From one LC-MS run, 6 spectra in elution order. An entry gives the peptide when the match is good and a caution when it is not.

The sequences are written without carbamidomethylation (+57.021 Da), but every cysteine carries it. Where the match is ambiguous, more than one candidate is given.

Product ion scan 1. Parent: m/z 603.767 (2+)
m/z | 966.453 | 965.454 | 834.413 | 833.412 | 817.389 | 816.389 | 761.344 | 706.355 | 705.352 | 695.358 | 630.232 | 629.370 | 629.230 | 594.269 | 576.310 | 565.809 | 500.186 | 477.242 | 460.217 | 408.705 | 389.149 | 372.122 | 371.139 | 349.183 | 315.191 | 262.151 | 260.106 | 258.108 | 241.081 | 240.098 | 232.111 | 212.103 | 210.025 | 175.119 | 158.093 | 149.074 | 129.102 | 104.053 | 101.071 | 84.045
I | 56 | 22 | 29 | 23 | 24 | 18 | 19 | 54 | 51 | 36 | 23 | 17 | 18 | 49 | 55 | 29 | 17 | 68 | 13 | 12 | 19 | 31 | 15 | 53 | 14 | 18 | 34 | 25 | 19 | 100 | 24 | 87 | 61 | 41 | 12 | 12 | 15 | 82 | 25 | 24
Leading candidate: EQMEQ[-17.0265]M[+15.9949]KQR, probability 0.20; EQMEQM[+15.9949]KQ[-17.0265]R, probability 0.20
Fragment assignments for the first candidate:
240.098 b2-H2O
104.053 M immonium
175.119 y1
372.122 b3-NH3
258.108 b2
101.071 Q immonium
84.045 E-H2O immonium
241.081 b2-NH3
389.149 b3
629.230 b5
500.186 b4-H2O
371.139 b3-H2O
158.093 y1-NH3

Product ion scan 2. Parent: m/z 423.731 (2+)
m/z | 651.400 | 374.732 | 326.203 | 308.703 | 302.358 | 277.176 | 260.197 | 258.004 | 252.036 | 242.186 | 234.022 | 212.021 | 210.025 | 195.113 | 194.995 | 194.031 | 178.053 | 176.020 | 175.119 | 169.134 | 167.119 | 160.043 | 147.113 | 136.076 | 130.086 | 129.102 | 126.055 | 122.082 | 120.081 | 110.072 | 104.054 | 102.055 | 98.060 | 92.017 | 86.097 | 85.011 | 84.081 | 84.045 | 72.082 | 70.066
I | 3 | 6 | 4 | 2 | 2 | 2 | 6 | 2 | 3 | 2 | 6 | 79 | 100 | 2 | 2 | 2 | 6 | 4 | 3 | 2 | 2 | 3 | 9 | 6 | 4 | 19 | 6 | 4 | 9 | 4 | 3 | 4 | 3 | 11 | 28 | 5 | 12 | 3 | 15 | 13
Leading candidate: DDIKDLK, probability 0.65
Fragment assignments:
86.097 L/I immonium
129.102 y1-H2O
84.081 K-NH3 immonium
147.113 y1
260.197 y2
130.086 y1-NH3
242.186 y2-H2O
308.703 y5++

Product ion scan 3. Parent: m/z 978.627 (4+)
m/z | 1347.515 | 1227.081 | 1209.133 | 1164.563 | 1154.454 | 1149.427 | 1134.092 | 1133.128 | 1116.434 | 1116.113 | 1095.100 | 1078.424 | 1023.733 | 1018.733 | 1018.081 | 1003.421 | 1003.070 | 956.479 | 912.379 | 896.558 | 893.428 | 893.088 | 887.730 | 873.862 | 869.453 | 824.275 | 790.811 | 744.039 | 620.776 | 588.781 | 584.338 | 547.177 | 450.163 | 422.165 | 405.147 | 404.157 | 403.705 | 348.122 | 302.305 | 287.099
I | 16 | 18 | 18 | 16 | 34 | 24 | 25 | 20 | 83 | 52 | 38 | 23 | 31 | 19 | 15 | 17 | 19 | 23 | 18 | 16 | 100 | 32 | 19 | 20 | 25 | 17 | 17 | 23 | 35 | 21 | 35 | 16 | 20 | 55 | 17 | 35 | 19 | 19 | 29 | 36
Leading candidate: GGDGYDGGYGGFDDYGGYN[+0.9840]NYGYGNDGFDDRM[+15.9949]RDGR, probability 0.25; GGDGYDGGYGGFDDYGGYNN[+0.9840]YGYGNDGFDDRM[+15.9949]RDGR, probability 0.20
Fragment assignments for the first candidate:
1116.434 y30+++
422.165 a5
287.099 b4
620.776 y10++
1078.424 y28+++
588.781 y10-CH4SO++
450.163 b5
873.862 y15++
403.705 y6++
1209.133 y32+++
824.275 b9-H2O
1003.421 y17-H2O++
1347.515 y23++
547.177 b6-H2O

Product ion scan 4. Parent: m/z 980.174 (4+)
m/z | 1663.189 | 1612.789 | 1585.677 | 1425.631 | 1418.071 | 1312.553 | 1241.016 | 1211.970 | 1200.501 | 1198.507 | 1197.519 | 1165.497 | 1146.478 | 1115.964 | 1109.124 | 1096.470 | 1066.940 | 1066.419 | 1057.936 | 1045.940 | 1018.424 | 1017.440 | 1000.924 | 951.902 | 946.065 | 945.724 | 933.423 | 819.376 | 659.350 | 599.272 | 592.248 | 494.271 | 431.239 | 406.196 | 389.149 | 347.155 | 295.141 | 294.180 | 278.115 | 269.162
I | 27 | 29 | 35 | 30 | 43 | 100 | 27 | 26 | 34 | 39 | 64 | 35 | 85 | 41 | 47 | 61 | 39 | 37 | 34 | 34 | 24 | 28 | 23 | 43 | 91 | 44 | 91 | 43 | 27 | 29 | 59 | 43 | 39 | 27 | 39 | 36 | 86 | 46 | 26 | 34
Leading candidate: YIELFLN[+0.9840]STPGGGSGMGGSGMGGYGRDGMDNQGGYGSVGR via the M+1 peak, probability 0.45; YIELFLNSTPGGGSGMGGSGMGGYGRDGMDNQGGYGSVGR via the M+2 peak, probability 0.10
Fragment assignments for the first candidate:
1312.553 y28++
946.065 y31+++ M+1
1146.478 y24++
945.724 y31+++
1418.071 y31++
951.902 y19++
1045.940 y21++
1017.440 y20++
406.196 b3
278.115 int GGY

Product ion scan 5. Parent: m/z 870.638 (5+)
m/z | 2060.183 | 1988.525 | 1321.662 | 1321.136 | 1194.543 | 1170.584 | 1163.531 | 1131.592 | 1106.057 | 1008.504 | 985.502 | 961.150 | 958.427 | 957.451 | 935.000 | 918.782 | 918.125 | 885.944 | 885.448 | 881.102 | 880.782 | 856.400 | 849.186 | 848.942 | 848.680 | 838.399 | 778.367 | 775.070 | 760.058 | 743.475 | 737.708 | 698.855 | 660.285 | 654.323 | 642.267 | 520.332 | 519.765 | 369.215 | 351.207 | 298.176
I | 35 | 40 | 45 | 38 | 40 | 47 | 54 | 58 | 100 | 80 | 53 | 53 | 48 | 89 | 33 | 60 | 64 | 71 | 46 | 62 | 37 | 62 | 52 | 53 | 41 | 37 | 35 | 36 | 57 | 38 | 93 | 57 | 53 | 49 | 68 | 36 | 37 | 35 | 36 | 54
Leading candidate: QDTVSEPVTPASLAALQSDVQ[+0.9840]PVGHDYVEEVRNDEGKVIR, probability 0.20; QDTVSEPVTPASLAALQSDVQPVGHDYVEEVRNDEGKVIR via the M+1 peak, probability 0.15; QDTVSEPVTPASLAALQSDVQPVGHDYVEEVR[+0.9840]NDEGKVIR, probability 0.05; QDTVSEPVTPASLAALQSDVQPVGHDYVEEVRNDEGKVIR[+0.9840], probability 0.05
Fragment assignments for the first candidate:
1106.057 y19++
737.708 y19+++
957.451 b9
642.267 b6-H2O
856.400 b8
881.102 y23+++
1131.592 y31+++
298.176 int PVT
660.285 b6
1170.584 y20++
1194.543 b12-H2O
1321.136 y23++
838.399 b8-H2O
369.215 int VTPA

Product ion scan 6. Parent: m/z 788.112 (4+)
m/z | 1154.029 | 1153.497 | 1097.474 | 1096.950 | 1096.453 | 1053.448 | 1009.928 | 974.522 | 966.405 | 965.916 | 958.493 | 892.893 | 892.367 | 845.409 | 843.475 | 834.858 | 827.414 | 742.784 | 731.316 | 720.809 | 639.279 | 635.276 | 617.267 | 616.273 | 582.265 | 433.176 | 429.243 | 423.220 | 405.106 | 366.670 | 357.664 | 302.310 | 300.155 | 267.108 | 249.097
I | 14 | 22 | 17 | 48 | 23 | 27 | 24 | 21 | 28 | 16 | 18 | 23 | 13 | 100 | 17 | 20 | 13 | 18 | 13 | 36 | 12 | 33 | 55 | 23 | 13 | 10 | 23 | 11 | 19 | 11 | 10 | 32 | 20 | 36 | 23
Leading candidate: EHPSPSPLLSSSFDLDYDFQRDYYDR, probability 0.90
Termini: one end was not made by the enzyme
Fragment assignments:
845.409 b8
617.267 b6-H2O
1096.950 y17++ M+1
267.108 b2
720.809 y10++
635.276 b6
249.097 b2-H2O
1096.453 y17++
616.273 y4
834.858 y12++
958.493 b9
965.916 y14++
892.367 y13++
827.414 b8-H2O
731.316 y17+++
639.279 y9++
366.670 b7++
357.664 b7-H2O++
433.176 b4-H2O

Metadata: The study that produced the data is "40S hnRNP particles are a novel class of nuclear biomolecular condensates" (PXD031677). The origin of the sample is Homo sapiens. Proteolytic enzyme: trypsin.